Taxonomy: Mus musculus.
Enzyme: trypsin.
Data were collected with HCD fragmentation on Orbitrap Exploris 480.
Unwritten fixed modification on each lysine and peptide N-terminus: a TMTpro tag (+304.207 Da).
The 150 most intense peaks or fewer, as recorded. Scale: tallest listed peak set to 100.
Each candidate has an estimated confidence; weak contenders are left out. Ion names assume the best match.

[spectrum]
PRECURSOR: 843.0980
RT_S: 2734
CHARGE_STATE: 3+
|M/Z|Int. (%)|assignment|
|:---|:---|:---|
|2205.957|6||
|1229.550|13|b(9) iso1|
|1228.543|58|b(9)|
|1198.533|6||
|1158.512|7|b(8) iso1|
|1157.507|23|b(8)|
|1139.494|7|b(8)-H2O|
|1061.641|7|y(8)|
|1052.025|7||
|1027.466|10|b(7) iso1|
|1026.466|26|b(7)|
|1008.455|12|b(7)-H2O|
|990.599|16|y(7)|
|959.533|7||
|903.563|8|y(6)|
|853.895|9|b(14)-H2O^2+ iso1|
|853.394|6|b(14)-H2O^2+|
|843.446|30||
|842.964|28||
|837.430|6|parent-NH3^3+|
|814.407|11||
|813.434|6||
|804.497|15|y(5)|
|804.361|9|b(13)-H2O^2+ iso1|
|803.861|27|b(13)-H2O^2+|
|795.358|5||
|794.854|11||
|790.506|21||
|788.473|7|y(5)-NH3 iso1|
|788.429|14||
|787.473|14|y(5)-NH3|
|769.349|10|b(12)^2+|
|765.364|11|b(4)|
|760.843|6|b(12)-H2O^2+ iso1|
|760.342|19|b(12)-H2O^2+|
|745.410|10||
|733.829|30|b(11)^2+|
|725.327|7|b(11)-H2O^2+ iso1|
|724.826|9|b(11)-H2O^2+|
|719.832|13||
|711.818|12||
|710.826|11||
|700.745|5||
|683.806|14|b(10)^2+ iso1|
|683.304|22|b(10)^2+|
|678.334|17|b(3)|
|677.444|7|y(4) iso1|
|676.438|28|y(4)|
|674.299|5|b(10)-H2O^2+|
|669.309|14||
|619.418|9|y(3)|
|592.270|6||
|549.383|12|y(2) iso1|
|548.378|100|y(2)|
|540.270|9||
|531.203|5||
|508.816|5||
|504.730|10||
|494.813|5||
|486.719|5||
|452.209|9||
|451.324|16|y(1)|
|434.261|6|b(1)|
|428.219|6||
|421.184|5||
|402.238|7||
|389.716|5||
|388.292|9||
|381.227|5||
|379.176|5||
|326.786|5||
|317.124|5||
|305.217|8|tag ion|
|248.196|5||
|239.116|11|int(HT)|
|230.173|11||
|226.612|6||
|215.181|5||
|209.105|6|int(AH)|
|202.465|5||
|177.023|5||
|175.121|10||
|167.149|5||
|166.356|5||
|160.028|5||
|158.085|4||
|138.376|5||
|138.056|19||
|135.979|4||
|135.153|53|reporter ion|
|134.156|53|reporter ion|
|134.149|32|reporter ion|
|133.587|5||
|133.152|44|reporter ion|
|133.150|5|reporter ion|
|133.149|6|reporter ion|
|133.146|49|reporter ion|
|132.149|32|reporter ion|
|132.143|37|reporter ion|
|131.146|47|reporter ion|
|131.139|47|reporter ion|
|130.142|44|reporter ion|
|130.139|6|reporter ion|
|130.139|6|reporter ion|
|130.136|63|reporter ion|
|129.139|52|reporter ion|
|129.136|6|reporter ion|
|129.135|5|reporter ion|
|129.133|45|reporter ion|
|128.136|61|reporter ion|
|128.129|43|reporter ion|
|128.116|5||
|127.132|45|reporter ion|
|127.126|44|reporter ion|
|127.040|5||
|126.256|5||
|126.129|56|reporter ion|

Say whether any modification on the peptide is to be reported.
The answer is no.

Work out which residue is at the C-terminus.
K (lysine).

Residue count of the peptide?
The peptide has 19 residues.

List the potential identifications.
EEDSSSSMAHTASVQGAPK 99%

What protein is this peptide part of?
WASH complex subunit 1 (Washc1, Q8VDD8), residues 343 to 361.